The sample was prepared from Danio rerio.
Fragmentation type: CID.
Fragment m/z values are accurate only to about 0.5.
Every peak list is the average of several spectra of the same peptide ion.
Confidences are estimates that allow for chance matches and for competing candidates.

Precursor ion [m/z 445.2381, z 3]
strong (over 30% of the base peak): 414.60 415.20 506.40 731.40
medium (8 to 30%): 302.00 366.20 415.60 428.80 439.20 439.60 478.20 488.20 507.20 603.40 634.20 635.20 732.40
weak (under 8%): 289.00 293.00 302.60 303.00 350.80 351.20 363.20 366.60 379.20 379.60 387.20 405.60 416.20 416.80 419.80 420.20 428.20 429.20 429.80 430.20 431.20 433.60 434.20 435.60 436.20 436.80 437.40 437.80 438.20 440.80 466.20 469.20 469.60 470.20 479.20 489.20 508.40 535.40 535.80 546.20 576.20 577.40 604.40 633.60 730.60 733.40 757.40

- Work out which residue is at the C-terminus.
  Lysine, written K.

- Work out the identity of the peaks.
  363.20 is y(3), 478.20 is y(4), 577.40 is y(5), 634.20 is y(6), 731.40 is y(7), 366.20 is y(7)(2+), 414.60 is y(8)(2+), 506.40 is b(4), 757.40 is b(7), 428.80 is b(8)(2+), 488.20 is b(4)-18, 603.40 is b(5) or y(11)(2+), 439.60 is precursor-18(3+), 479.20 is y(4) 13C, 489.20 is b(4)-18 13C, 507.20 is b(4) 13C, 635.20 is y(6) 13C, 732.40 is y(7) 13C

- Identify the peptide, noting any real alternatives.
  KYTLPPGVDSEK
Conf.: high
Other candidates: none